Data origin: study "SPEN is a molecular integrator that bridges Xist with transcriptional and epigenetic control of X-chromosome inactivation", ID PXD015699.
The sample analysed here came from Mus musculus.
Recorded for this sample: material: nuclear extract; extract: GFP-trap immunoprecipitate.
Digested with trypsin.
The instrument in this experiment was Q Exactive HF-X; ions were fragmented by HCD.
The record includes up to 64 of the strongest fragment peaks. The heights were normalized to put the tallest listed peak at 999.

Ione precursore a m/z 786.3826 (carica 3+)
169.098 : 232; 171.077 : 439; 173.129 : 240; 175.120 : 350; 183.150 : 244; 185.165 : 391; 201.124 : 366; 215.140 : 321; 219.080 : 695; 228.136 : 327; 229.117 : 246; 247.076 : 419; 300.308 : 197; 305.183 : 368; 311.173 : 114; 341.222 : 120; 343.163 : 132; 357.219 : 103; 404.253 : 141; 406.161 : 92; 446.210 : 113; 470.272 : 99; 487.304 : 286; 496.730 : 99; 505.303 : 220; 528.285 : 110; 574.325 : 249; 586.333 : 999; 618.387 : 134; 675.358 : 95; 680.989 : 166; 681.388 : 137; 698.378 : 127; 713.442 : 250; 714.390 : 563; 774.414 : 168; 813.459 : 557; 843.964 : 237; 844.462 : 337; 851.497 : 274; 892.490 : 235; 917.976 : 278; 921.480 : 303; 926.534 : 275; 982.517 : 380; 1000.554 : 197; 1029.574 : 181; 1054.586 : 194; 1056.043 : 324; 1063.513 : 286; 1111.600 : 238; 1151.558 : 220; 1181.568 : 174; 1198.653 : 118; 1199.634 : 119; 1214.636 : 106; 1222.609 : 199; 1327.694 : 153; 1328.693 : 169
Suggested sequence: DMFEEALRALADDDFLTVTGK 90%
Theoretical neutral mass: 2356.1257 Da; Bond coverage: 9 of 20; Organism: Mus musculus; Observed mass: 2356.126 Da; Residues whose order the peaks leave open: D1-M2, E5-R8, A9-L10, A11-F15, T19-K21
Fragment annotation:
a2 219.080
b2 247.076
y3 305.183
y4 404.253
FEE internal 406.161
EALR internal 470.272
b8++ 496.730
y5 505.303
y6 618.387
y16-H2O++ 844.462
y17++ 917.976
y18++ 982.517
y19++ 1056.043
y11 1181.568